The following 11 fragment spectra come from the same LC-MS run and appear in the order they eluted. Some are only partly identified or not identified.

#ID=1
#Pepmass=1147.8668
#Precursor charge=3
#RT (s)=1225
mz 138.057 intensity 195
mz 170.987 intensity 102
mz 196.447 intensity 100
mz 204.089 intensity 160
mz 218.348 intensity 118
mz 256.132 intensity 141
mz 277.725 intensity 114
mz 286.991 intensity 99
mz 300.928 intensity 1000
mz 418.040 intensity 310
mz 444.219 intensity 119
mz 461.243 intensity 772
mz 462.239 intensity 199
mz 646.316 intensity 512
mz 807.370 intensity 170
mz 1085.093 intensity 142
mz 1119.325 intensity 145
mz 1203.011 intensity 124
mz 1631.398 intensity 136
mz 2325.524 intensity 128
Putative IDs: no peptide assigned
Neutral mass: 3440.579 Da

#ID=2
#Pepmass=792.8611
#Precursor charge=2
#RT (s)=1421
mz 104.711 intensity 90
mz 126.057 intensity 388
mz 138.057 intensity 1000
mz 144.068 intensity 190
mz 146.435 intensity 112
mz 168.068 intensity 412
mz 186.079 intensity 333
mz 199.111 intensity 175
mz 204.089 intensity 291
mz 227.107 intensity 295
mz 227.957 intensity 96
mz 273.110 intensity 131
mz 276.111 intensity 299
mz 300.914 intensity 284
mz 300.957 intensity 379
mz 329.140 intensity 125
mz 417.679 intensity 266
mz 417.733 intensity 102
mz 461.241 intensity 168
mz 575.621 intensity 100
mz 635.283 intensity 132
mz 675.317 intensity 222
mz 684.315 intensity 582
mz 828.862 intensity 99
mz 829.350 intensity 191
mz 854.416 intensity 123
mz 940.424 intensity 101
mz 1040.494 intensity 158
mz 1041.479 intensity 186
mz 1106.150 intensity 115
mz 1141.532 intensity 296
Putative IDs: no peptide assigned
Neutral mass: 1583.708 Da

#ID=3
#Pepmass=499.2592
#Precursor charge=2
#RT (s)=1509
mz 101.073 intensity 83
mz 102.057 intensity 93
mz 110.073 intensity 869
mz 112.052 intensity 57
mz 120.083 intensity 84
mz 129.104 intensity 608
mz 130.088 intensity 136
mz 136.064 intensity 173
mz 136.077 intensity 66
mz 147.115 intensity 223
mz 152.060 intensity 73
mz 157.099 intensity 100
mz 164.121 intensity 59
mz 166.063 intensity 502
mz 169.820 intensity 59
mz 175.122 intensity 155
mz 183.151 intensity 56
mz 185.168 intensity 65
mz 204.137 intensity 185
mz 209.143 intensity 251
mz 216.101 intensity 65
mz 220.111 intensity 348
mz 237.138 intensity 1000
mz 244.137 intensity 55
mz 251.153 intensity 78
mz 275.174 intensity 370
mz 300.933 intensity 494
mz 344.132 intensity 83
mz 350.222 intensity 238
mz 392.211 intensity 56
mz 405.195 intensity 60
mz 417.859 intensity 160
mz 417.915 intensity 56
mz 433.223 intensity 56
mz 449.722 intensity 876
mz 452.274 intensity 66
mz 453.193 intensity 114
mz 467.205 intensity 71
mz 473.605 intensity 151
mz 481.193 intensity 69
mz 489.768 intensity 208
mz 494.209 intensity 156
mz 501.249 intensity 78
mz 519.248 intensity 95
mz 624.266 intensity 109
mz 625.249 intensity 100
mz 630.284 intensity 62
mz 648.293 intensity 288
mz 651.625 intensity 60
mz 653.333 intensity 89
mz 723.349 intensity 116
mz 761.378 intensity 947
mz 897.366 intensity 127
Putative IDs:
* VHLEEDAGK (confidence 99%)
Modifications: none; Neutral mass: 996.504 Da; Order taken from the database: E5-D6
Identified fragments:
y1: 147.115
y2: 204.137
y3: 275.174
y5: 519.248
y6: 648.293
y7: 761.378
y8^2: 449.722
b2: 237.138
b3: 350.222
y1-H2O: 129.104
y1-NH3: 130.088
y6-H2O: 630.284
a2: 209.143
internal HL: 251.153
imm. E: 102.057
imm. H: 110.073

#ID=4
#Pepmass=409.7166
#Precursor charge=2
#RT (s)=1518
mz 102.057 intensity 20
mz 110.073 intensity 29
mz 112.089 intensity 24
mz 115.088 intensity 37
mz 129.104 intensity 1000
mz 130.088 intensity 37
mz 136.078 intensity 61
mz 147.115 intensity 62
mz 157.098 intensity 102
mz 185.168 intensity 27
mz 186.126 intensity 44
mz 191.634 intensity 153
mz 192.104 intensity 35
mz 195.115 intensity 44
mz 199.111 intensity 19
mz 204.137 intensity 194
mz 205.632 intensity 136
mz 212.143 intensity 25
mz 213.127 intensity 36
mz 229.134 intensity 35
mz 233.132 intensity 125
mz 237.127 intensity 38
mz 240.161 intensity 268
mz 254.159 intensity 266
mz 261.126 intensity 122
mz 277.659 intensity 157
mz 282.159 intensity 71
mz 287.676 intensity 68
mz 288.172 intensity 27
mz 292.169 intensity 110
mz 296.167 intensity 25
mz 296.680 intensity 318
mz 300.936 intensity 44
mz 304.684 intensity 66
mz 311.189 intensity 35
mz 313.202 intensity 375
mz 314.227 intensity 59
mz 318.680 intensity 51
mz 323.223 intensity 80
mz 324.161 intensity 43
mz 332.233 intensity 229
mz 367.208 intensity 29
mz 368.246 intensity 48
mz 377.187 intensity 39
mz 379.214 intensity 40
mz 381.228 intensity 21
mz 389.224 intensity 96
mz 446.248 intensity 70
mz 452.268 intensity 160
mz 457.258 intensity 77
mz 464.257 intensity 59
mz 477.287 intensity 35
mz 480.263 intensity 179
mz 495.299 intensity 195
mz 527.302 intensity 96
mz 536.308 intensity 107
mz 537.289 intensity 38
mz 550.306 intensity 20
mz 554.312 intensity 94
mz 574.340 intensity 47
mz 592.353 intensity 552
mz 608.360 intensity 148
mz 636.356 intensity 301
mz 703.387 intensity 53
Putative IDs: no peptide assigned
Neutral mass: 817.419 Da

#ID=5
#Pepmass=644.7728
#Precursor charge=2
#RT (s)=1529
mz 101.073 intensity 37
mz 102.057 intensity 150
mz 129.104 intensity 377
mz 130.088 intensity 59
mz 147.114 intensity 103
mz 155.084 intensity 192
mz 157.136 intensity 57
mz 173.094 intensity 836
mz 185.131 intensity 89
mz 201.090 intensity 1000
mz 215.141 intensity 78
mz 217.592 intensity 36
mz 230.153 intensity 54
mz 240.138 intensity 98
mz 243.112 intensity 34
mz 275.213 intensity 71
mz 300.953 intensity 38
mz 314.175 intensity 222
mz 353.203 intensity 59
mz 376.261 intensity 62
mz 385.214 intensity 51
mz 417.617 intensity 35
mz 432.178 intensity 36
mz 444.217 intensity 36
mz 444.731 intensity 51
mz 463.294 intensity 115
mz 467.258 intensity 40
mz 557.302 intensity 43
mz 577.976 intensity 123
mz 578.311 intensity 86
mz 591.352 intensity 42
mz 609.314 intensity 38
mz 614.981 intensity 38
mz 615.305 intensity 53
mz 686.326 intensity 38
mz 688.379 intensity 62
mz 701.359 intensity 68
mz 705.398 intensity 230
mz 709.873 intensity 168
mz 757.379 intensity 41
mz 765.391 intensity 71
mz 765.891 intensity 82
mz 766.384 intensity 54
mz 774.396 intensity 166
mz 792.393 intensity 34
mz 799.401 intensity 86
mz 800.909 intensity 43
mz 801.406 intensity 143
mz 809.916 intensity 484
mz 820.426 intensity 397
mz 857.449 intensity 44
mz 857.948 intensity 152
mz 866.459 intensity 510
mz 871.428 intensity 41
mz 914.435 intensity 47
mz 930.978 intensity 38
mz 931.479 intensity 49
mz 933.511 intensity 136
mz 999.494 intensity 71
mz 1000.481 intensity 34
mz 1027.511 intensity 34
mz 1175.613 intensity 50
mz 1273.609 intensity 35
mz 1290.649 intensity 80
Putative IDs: no reliable match
Neutral mass: 1287.531 Da

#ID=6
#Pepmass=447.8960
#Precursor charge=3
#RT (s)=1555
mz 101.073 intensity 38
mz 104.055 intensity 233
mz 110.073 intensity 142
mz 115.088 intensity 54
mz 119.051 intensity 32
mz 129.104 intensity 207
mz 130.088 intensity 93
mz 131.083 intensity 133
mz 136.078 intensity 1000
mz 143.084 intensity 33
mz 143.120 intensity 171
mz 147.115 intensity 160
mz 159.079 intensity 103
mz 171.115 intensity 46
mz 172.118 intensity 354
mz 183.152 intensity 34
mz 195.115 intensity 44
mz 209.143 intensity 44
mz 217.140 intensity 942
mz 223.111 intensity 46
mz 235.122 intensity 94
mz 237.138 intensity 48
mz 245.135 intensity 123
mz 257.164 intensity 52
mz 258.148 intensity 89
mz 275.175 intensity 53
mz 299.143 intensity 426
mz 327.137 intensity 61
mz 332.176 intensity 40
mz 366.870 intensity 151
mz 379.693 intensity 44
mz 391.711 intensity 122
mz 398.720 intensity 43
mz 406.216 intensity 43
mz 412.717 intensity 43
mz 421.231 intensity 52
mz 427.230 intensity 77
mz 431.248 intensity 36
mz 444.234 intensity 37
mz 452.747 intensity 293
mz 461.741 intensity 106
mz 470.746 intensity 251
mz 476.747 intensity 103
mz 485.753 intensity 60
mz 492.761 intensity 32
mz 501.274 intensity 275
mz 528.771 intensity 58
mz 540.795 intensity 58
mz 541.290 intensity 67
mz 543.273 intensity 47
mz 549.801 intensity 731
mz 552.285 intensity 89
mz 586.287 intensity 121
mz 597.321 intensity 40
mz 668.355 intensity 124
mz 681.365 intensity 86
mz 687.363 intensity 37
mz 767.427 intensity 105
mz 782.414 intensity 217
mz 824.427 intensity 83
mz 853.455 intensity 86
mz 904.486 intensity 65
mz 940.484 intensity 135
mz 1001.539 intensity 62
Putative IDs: unassigned
Neutral mass: 1340.666 Da

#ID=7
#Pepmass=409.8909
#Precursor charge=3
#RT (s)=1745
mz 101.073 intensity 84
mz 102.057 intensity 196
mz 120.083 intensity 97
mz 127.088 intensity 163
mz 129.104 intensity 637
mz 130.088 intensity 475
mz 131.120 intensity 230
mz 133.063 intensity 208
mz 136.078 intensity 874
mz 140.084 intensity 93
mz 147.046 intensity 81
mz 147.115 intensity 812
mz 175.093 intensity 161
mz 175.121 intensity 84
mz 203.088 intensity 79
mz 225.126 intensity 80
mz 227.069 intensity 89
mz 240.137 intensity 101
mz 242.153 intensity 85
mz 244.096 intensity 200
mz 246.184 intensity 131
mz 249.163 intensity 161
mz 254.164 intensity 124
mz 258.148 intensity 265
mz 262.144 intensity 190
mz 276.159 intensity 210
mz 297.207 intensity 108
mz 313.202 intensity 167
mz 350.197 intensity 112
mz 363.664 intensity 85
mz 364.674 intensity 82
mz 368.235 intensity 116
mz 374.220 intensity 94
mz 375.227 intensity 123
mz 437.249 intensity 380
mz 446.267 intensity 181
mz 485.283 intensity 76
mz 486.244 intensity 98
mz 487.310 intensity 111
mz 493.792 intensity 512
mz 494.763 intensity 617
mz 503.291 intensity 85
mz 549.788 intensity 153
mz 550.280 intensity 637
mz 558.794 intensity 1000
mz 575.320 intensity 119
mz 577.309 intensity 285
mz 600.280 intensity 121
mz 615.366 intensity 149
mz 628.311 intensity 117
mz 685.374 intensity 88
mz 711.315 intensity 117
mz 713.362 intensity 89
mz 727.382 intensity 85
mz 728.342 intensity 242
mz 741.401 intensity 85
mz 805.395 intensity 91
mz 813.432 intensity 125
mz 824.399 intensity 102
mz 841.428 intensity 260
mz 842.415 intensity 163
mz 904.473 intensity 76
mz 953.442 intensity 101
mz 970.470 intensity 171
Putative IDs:
* KEKEDLSNHK (confidence 75%)
Neutral mass: 1226.651 Da
Identified fragments:
y1: 147.115
y6: 713.362
y7: 842.415
y9^2: 550.280
b2: 258.148
y1-H2O: 129.104
y1-NH3: 130.088
y7-H2O: 824.399
b2-H2O: 240.137
b3-H2O: 368.235
imm. E: 102.057

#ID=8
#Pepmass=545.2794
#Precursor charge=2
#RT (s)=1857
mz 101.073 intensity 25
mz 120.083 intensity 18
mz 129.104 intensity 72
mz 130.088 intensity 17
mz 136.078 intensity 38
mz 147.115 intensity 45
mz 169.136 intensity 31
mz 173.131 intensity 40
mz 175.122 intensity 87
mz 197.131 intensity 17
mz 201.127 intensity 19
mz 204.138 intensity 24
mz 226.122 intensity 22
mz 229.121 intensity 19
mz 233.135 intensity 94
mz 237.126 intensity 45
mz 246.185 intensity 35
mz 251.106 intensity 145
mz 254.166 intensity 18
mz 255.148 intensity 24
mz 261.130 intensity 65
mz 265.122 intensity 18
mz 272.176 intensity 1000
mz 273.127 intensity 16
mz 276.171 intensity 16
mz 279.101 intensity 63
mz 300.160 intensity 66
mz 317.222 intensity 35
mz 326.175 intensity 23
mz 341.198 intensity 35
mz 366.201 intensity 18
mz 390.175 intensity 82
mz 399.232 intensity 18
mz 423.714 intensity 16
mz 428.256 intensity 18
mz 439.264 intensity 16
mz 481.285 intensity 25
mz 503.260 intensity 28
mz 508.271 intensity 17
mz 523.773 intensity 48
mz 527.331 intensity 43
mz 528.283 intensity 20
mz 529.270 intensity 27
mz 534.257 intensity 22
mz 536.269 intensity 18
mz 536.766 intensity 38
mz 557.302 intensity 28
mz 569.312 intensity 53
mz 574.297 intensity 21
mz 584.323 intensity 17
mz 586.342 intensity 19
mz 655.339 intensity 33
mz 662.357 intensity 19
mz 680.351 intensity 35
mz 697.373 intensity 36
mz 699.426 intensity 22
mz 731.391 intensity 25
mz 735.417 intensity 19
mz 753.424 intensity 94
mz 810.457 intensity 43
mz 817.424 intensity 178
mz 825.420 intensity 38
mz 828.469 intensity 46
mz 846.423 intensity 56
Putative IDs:
* DYLQGEHVK selected as M+1 (confidence 80%)
Neutral mass: 1088.544 Da (M+1 peak)
Identified fragments:
y1: 147.115
y2: 246.185
y5: 569.312
y6: 697.373
y7: 810.457
b2: 279.101
y1-H2O: 129.104
y1-NH3: 130.088
y6-NH3: 680.351
a2: 251.106
precursor-NH3^2: 536.269
imm. Q: 101.073
imm. Y: 136.078
precursor-NH3^2+i: 536.766
Another precursor seems to contribute: M(+15.99)IEIAKDPR, charge 2, m/z 544.80; its peaks: y1 175.122, b2 261.130, y2 272.176, b3 390.175, b4 503.260, b5 574.297, y5 586.342, y6 699.426, b7 817.424, y7 828.469

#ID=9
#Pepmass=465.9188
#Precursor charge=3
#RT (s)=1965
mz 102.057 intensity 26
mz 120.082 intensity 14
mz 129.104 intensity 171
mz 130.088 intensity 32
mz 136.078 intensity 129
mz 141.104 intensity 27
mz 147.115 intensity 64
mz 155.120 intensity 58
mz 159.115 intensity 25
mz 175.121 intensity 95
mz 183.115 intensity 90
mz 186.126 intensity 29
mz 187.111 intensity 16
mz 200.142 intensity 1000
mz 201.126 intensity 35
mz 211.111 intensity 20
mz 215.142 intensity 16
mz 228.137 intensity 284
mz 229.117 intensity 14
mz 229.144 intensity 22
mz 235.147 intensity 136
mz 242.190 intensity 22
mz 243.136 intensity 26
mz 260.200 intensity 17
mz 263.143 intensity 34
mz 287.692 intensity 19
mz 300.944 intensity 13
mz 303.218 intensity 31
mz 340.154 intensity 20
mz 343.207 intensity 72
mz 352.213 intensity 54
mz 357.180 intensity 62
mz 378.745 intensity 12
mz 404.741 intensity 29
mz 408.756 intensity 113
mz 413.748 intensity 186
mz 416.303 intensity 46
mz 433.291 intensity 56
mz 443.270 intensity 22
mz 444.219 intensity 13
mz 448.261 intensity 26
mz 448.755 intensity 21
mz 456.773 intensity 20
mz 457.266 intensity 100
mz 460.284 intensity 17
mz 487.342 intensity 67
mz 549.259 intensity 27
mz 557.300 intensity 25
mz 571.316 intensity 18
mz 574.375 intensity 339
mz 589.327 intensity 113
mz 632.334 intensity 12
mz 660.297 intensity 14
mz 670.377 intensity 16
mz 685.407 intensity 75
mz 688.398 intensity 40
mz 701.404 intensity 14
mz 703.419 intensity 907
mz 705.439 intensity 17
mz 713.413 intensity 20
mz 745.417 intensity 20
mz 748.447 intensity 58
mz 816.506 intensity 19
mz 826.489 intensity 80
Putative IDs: no reliable match
Neutral mass: 1394.735 Da

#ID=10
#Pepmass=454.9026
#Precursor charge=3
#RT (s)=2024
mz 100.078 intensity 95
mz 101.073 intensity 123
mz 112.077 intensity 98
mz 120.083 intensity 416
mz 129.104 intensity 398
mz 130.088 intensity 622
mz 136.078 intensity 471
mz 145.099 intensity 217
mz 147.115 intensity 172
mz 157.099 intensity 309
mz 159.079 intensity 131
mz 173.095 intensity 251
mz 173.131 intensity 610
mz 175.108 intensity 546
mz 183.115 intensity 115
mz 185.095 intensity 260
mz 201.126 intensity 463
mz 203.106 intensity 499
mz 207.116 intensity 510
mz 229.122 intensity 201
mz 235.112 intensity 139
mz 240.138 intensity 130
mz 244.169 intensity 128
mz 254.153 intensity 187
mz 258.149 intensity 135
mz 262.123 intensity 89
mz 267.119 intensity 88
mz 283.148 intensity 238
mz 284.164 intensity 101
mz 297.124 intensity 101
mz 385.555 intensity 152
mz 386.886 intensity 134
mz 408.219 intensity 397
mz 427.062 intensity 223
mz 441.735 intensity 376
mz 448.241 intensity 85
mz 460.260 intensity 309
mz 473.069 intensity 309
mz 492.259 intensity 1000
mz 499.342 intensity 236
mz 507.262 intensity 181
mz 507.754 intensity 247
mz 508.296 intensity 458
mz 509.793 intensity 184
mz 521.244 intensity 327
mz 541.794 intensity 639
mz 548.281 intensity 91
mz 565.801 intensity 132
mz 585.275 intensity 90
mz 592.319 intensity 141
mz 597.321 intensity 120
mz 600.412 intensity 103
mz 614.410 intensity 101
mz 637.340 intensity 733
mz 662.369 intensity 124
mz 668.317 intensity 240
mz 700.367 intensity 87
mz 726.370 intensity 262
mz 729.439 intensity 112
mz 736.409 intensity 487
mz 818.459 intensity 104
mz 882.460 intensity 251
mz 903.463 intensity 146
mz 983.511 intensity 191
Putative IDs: unknown
Neutral mass: 1361.686 Da

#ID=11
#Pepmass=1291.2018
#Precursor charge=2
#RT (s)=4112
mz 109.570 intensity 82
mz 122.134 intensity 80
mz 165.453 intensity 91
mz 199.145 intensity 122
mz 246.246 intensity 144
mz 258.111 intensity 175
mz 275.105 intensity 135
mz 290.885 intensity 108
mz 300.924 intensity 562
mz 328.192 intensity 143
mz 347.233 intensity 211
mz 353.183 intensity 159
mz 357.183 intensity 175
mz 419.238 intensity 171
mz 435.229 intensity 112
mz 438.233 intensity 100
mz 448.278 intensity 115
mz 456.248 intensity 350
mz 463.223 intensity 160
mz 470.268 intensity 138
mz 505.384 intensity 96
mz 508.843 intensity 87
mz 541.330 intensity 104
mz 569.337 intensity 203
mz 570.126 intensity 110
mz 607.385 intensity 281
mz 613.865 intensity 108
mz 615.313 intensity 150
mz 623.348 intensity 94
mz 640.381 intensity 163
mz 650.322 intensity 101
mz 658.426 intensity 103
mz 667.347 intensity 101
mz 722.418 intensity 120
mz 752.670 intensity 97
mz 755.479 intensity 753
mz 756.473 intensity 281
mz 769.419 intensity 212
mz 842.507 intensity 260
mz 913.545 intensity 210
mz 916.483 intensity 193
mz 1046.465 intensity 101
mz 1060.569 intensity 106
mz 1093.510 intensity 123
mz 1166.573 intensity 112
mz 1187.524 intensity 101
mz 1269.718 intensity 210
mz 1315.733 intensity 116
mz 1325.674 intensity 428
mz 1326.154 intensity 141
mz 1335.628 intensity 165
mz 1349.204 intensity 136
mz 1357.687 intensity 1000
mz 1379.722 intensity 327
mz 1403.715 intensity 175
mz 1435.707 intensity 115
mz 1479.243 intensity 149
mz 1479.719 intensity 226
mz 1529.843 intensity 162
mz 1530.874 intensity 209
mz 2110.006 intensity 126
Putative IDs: unassigned
Neutral mass: 2580.389 Da

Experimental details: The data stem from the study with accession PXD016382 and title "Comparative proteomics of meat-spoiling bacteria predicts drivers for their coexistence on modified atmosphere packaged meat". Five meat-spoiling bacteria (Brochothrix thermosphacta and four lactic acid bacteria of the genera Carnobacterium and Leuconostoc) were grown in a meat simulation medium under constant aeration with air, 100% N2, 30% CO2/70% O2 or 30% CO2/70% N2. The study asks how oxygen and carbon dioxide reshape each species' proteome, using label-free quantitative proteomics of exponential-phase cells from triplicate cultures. Sample details: material: bacterial cells; medium: meat simulation medium; time: exponential growth phase. Peptides were produced with trypsin as the protease. These are HCD spectra acquired on Q Exactive HF-X.